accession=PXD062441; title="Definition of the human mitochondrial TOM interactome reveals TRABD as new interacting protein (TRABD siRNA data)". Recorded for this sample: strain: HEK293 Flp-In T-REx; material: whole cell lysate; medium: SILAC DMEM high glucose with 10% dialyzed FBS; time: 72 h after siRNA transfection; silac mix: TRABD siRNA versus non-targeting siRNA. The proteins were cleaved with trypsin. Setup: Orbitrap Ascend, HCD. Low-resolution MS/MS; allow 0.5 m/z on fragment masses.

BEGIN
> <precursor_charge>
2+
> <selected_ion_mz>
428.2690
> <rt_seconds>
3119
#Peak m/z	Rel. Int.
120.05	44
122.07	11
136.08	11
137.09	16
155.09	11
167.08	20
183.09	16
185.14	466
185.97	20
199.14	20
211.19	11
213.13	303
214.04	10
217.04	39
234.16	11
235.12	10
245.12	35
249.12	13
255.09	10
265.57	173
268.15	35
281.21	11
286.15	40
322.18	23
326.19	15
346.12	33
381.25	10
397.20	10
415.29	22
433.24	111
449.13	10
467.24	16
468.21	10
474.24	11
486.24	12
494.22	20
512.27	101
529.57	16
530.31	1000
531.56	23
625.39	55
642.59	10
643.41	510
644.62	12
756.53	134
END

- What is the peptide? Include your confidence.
  VLLPFTR[+10.0083]
Match probability: 99%

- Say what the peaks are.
  530.31 -> y4, 643.41 -> y5, 185.14 -> y1 or a2, 213.13 -> b2, 265.57 -> y4²⁺, 756.53 -> y6, 433.24 -> y3, 512.27 -> y4-H2O, 625.39 -> y5-H2O, 120.05 -> F immonium, 286.15 -> y2, 268.15 -> y2-H2O, 322.18 -> y5²⁺, 415.29 -> y3-H2O, 167.08 -> y1-H2O

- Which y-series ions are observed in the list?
  y2, y3, y4, y5 and y6.